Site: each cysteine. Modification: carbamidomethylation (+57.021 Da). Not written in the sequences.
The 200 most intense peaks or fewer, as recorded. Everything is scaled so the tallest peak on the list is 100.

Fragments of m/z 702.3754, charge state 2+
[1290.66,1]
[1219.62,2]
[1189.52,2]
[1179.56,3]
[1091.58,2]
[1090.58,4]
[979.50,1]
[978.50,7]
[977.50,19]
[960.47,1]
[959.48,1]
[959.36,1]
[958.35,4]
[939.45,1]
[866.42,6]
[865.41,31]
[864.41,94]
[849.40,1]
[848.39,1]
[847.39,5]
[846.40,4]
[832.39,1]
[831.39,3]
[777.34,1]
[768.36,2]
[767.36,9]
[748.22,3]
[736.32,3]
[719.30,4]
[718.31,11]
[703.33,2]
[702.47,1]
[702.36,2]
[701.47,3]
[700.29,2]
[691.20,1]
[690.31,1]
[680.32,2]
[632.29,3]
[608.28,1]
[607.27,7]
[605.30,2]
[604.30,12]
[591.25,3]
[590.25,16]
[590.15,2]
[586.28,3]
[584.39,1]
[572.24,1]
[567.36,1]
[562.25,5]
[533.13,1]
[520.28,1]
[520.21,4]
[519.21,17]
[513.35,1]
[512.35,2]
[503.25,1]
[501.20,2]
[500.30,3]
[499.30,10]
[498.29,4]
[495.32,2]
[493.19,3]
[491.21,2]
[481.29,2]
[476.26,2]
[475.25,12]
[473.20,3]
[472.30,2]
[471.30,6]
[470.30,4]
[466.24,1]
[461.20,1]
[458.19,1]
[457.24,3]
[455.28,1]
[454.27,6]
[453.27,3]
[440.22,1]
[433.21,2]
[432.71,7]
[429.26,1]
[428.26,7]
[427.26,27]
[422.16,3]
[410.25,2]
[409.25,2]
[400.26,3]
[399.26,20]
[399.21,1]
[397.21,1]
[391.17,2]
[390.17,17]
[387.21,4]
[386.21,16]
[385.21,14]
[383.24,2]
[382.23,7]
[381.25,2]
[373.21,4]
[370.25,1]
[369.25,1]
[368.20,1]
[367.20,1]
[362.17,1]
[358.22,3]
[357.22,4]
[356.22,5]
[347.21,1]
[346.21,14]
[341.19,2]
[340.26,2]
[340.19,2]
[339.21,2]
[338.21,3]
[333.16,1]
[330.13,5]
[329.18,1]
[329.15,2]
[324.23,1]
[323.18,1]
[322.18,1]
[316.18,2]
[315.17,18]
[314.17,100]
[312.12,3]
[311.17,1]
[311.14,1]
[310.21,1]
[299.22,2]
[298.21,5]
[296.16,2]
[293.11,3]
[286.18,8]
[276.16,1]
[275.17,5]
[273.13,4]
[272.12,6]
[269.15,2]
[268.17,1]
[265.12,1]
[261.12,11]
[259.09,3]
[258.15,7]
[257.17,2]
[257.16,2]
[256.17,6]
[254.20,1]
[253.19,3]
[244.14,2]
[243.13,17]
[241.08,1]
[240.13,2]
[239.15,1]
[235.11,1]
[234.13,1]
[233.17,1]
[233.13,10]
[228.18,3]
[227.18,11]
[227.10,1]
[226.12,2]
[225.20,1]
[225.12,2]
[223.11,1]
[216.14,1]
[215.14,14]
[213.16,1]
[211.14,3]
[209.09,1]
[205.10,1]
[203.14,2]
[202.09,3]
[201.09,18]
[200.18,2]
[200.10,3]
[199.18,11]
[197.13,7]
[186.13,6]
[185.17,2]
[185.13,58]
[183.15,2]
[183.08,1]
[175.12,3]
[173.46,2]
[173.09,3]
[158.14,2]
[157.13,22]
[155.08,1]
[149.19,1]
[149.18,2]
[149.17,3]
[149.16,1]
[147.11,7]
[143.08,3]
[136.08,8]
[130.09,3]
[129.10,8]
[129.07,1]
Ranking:
  LAEIIPYEEAQK 99%
Modified residues: none
Formula: C64H102N14O21
Calculated monoisotopic mass: 1402.7344 Da
Precursor error: +1.3 ppm
Intensity explained: 75%
Bond coverage: 11 of 11
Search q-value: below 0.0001
Protein match: Pyruvate synthase (nifJ, D5RDA3)
Fragment matches: b(3) (314.17); y(7) (864.41); b(2) (185.13); y(7) iso1 (865.41); b(4) (427.26); a(2) (157.13); a(4) (399.26); y(8) (977.50); internal AE (201.09); b(3) iso1 (315.17); internal PYEE (519.21); internal EI (243.13); internal PYE (390.17); internal PYEEA (590.25); internal EI-CO (215.14); y(3) (346.21); y(5) (604.30); y(4) (475.25); internal II (227.18); internal II-CO (199.18); internal PY (261.12); internal PYEEAQ (718.31); internal PY-CO (233.13); y(6) (767.36); y(1)-H2O (129.10); imm Y (136.08); a(3) (286.18); b(4) iso1 (428.26); y(8) iso1 (978.50); y(2)-NH3 (258.15); y(7)(2+) (432.71); y(1) (147.11); y(7) iso2 (866.42); b(2) iso1 (186.13); internal EII (356.22); y(7)-NH3 (847.39); y(2) (275.17); internal EEA (330.13); y(7)-H2O (846.40); internal PYEEAQ iso1 (719.30); y(9) (1090.58); internal PYEE iso1 (520.21); a(4) iso1 (400.26); internal PYEEA iso1 (591.25); y(4)-H2O (457.24); internal YE (293.11); internal YEE (422.16); internal II iso1 (228.18); internal EII-H2O (338.21); internal AQ (200.10); internal AE iso1 (202.09); internal YEEA (493.19); y(1)-NH3 (130.09); internal EE (259.09); internal IP (211.14); internal AE-CO (173.09); internal EEA-H2O (312.12); y(5)-H2O (586.28); internal EIIP (453.27); internal EI iso1 (244.14); y(6) iso1 (768.36); internal EI-H2O (225.12); y(7)(2+) iso1 (433.21); y(5) iso1 (605.30); internal EAQ (329.15); b(4)-H2O (409.25); internal PYE iso1 (391.17); b(3)-H2O (296.16); y(2)-H2O (257.16); b(3) iso2 (316.18); y(10) (1219.62); internal IP-CO (183.15); y(4) iso1 (476.26); internal II-CO iso1 (200.18); a(2) iso1 (158.14); y(9) iso1 (1091.58); internal EEAQ (458.19); internal IPYE (503.25); internal EAQ-H2O (311.14); y(7)-NH3 iso1 (848.39); internal EI-CO iso1 (216.14); y(8)-NH3 (960.47); y(3) iso1 (347.21); y(8) iso2 (979.50); internal IIP (324.23); b(4) iso2 (429.26); y(8)-H2O (959.48); y(3)-NH3 (329.18); internal AE-H2O (183.08); y(11) (1290.66); internal EE-H2O (241.08); internal PY-CO iso1 (234.13); y(7)-NH3 iso2 (849.40); internal YE-CO (265.12)

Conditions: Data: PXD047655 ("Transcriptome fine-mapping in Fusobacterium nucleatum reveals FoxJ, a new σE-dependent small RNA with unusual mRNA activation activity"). Organism: Fusobacterium nucleatum subsp. nucleatum ATCC 23726. Experimental condition: strain: ATCC 23726; material: cells; genome: NZ_CP028109.1. The proteins had been digested by trypsin. Measured on Orbitrap Fusion (HCD).